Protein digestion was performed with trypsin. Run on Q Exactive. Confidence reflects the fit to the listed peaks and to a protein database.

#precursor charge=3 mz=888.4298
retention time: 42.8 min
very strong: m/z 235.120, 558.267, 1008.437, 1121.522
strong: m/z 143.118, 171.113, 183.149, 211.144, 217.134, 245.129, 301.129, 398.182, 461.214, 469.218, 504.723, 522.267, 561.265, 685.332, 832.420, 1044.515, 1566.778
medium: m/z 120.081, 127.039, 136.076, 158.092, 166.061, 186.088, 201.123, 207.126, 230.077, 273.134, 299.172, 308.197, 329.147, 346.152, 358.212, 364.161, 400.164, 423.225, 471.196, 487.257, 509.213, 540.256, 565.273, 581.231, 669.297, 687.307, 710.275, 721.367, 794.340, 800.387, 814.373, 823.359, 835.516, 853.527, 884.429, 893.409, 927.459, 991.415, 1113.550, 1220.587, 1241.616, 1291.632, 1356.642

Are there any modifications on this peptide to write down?
Modifications to report: none.

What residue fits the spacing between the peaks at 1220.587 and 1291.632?
They sit 71.045 apart, and that matches alanine (A) (residue mass 71.037).

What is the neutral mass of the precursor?
2662.268 Da, the result of (m/z minus 1.00728) times 3.

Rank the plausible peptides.
NAIEHNDVDIVAVNDPFIEPHYAA, probability 99%

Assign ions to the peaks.
imm(F) (120.081), imm(Y) (136.076), internal VA-28 (143.118), a2 (158.092), internal VA (171.113), b2 (186.088), internal PH-28 (207.126), internal PF-28 (217.134), internal ND (230.077), internal PH (235.120), internal PF (245.129), internal HY-28 (273.134), b3 (299.172), internal HY (301.129), internal NDV (329.147), internal EPH-18 (346.152), internal PFI (358.212), internal EPH (364.161), internal PHY (398.182), y4 (461.214), internal PHYA (469.218), internal PFIE (487.257), b9^2+ (504.723), y5 (558.267), b10^2+ (561.265), b5 (565.273), y6-18 (669.297), y6 (687.307), internal PFIEPH (721.367), b7 (794.340), y7 (800.387), b8 (893.409), b9-17 (991.415), b9 (1008.437), y9 (1044.515), b10 (1121.522), b11 (1220.587), b12 (1291.632)

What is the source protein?
Glyceraldehyde-3-phosphate dehydrogenase (AA0117_g4733, A0A4Q4NLH0, Alternaria alternata), residues 59 to 82 (other genes whose proteins hold it: 9).

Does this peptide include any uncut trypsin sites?
No.